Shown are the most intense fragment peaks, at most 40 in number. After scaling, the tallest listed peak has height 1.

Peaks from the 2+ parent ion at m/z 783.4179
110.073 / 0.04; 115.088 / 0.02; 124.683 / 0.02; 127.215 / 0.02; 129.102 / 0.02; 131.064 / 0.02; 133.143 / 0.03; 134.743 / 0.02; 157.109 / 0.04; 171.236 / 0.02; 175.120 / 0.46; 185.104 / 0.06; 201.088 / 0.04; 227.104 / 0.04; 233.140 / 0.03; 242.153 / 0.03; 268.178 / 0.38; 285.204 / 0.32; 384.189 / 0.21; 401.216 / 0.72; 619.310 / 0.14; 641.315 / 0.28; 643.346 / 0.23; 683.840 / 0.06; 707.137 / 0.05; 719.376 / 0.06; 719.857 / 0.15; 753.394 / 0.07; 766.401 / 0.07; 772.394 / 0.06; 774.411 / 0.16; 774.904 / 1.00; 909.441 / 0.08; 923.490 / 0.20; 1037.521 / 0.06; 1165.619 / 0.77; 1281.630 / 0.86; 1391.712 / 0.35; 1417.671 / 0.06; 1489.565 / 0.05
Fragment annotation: imm H (110.073), y1-H2O (157.109), y1 (175.120), EP internal (227.104), b2-NH3 (268.178), b2 (285.204), y3-NH3 (384.189), y3 (401.216), y10++ (641.315), y5 (643.346), y11++ (719.376), y6 (772.394), prec-H2O++ (774.411), prec-NH3++ (774.904), y7 (909.441), b7 (923.490), b9 (1165.619), y10 (1281.630), b11 (1391.712)
Rank 1: KRPFQHELEPER
Estimated probability: 99%
PTMs: none; Molecular formula: C69H108N22O20; Calculated mass: 1564.8110 Da; Backbone bonds with an ion: 7 of 11; Protein's organism: Homo sapiens; Measured neutral mass: 1564.821 Da; Residues the ladder does not order: P3-Q5, L8-E9, P10-E11

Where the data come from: The sample is from Homo sapiens. Enzyme used for proteolysis: trypsin. These are HCD spectra.